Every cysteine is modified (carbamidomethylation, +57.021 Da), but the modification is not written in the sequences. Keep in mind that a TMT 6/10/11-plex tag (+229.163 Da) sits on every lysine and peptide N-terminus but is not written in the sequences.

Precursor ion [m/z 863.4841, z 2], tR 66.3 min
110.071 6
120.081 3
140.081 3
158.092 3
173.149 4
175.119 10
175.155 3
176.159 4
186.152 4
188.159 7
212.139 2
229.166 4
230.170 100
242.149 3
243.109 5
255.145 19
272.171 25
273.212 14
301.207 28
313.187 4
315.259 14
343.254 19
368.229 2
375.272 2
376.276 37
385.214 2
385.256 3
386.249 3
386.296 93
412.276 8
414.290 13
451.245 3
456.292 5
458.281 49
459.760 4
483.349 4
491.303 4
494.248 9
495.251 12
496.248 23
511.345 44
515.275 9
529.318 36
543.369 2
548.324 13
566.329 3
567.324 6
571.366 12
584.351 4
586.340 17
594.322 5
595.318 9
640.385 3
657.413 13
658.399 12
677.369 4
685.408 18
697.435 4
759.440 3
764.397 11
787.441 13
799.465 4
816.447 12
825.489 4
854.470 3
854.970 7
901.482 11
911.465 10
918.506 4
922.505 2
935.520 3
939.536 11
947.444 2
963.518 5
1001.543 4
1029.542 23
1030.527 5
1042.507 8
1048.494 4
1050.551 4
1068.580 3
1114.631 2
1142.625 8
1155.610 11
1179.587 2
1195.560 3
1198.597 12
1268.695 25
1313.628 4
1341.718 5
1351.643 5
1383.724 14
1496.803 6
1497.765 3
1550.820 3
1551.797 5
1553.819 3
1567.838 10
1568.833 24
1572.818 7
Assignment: LDLSENQIQAIPR, probability 90%
PTMs: only the fixed ones | Formula: C72[13C]4H129N20[15N]O24 | Precursor mass error: -5.1 ppm | Explained intensity: 41% | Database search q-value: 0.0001 | Precursor neutral mass: 1724.954 Da
Fragment annotation: 158.092 -> y1-NH3, 175.119 -> y1, 230.170 -> whole tag, 255.145 -> y2-NH3, 272.171 -> y2, 313.187 -> internal IQA, 315.259 -> a1, 343.254 -> b1, 368.229 -> y3-NH3, 385.256 -> y3, 456.292 -> y4, 458.281 -> b2, 543.369 -> a3, 567.324 -> y5-NH3, 571.366 -> b3, 584.351 -> y5, 640.385 -> b4-H2O, 658.399 -> b4, 697.435 -> y6, 759.440 -> a5, 787.441 -> b5, 825.489 -> y7, 854.970 -> precursor-NH3++, 901.482 -> b6, 922.505 -> y8-NH3, 939.536 -> y8, 1001.543 -> a7, 1029.542 -> b7, 1068.580 -> y9, 1114.631 -> a8, 1142.625 -> b8, 1155.610 -> y10, 1268.695 -> y11, 1341.718 -> b10, 1383.724 -> y12
Probable co-eluting peptide: AIDGVMFSEGDK, 2+, precursor 863.96. Ions: 376.276 -> y1, 414.290 -> b2, 491.303 -> y2, 529.318 -> b3, 548.324 -> y3, 586.340 -> b4, 677.369 -> y4, 685.408 -> b5, 764.397 -> y5, 816.447 -> b6, 911.465 -> y6, 963.518 -> b7, 1042.507 -> y7, 1050.551 -> b8, 1179.587 -> b9, 1198.597 -> y9, 1313.628 -> y10, 1351.643 -> b11

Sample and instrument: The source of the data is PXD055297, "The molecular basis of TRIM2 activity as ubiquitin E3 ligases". Organisms in this study: Homo sapiens and Mus musculus. The sample: method: TMT isobaric labelling, high pH reversed-phase fractionation, nanoLC-MS/MS DDA; fraction: fraction 11. Peptides were generated by digestion with trypsin. Fragmentation was carried out by HCD.